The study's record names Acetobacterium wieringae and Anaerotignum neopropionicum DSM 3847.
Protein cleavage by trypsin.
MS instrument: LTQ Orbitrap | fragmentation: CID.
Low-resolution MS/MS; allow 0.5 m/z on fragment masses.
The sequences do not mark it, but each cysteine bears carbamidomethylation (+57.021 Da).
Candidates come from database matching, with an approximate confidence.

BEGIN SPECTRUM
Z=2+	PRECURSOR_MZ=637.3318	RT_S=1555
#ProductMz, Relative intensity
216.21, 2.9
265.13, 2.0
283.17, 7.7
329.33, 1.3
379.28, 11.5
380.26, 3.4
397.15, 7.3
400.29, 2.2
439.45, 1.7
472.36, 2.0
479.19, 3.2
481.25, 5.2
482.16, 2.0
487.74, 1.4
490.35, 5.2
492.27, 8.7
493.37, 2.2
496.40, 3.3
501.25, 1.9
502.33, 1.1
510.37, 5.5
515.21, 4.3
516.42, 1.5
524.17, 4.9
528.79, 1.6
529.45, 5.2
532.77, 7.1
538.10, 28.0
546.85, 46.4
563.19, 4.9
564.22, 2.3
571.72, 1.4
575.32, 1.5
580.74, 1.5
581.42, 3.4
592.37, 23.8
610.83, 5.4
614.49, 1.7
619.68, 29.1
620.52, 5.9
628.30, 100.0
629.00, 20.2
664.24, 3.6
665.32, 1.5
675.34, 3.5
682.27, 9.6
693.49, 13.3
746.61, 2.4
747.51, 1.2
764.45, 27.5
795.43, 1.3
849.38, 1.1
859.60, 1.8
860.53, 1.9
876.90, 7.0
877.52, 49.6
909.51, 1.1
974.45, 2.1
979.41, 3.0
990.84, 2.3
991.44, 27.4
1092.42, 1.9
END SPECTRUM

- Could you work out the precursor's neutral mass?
  First m/z − 1.00728, then × 2: 1272.649 Da.

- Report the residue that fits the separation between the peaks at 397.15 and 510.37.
  A residue mass of 113.08, that of leucine or isoleucine (L/I), matches the observed gap of 113.22.

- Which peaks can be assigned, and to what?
  265.13 y2-H2O, 283.17 y2, 379.28 y3-H2O, 397.15 y3, 479.19 b4, 492.27 y4-H2O, 510.37 y4, 546.85 b10++, 563.19 y5-H2O, 581.42 y5, 592.37 b5, 628.30 prec-H2O++, 664.24 y6-H2O, 675.34 b6-H2O, 682.27 y6, 693.49 b6, 746.61 b7-H2O, 764.45 b7, 877.52 b8, 974.45 b9-NH3, 991.44 b9

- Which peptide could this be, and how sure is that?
  INHNITALNTY, probability 99%